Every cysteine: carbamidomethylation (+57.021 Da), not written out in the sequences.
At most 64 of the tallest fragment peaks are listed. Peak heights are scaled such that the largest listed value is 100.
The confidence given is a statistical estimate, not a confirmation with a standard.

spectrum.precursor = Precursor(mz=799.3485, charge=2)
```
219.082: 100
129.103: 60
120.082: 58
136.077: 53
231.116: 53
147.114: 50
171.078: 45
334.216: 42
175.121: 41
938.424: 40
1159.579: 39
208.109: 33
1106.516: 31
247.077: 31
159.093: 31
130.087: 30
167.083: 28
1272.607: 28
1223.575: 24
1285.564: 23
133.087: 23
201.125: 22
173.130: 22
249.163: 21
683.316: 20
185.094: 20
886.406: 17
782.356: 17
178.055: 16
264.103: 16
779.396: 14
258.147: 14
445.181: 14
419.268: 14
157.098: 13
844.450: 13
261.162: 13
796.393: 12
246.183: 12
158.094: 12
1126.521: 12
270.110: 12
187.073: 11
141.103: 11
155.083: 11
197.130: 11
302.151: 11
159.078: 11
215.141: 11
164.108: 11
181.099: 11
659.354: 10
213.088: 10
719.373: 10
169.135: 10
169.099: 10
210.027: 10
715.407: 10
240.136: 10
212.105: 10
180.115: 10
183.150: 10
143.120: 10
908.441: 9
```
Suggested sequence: DMQPSMESDM(+15.99)ALVK (prob. 0.98)
Elemental formula: C64H108N16O25S3
Explained intensity: 29%
Bond coverage: 7 of 13
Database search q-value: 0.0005
Measured neutral mass: 1596.682 Da
Residues the ladder does not order: D1-M2, S5-M6, S8-L12
Fragment matches: 129.103 y(1)-18, 130.087 y(1)-17, 147.114 y(1), 219.082 a(2), 246.183 y(2), 247.077 b(2), 715.407 y(7)-64, 779.396 y(7), 844.450 y(8)-64, 908.441 y(8), 1126.521 y(10), 1159.579 y(11)-64, 1223.575 y(11)

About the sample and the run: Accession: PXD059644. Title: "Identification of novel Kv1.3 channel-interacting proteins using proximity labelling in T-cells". Sample organism: Homo sapiens. The sample: strain: Jurkat clone E6-1; material: cells; medium: RPMI-1640 with 10% FBS. Protease used: trypsin. What were the spectra measured on? Q Exactive. The software merged each recognised isotope cluster into one peak at charge 1.